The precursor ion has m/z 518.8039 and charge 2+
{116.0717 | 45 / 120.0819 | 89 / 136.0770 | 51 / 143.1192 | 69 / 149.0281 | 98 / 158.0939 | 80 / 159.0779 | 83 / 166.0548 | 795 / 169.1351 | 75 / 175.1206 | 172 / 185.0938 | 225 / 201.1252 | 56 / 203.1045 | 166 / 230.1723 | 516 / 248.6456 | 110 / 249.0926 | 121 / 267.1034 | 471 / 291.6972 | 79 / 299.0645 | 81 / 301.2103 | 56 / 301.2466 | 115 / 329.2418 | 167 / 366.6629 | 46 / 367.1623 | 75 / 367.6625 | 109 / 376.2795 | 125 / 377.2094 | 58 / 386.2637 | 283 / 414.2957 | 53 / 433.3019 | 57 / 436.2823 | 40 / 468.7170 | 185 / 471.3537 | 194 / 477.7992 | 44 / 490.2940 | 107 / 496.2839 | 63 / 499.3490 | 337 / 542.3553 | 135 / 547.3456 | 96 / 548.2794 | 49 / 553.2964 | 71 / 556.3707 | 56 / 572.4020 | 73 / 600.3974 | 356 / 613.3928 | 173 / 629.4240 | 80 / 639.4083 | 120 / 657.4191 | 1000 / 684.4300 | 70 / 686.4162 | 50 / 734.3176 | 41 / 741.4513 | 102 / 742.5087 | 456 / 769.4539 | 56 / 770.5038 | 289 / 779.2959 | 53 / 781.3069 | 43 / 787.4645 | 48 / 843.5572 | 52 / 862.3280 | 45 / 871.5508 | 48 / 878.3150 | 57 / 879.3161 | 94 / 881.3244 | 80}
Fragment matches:
159.0779: int TG
166.0548: y1
203.1045: y2-CH4SO
230.1723: tag ion
249.0926: y2-H2O
267.1034: y2
301.2466: a1
329.2418: b1
386.2637: b2
471.3537: a3
499.3490: b3
572.4020: a4
600.3974: b4
629.4240: a5
639.4083: b5-H2O
657.4191: b5
742.5087: a6
770.5038: b6
843.5572: a7
871.5508: b7
Top hit: (+229.16)-VGLTGLTM(+15.99)
Confidence in the match: confident
Could also be: nothing close
Error: +9.2 ppm
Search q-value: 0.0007
Protein match: ATP synthase subunit beta (atpD, B8FZ34)
Measured neutral mass: 1035.593 Da
Peptide ends: one end was not made by the enzyme
Order not fixed by the main ion series: none

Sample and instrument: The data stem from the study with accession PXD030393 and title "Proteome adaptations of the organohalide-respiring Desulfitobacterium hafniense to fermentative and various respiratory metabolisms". Organism: Desulfitobacterium hafniense DCB-2. Proteolysis: trypsin. Recorded with HCD fragmentation (instrument: Orbitrap Fusion Lumos).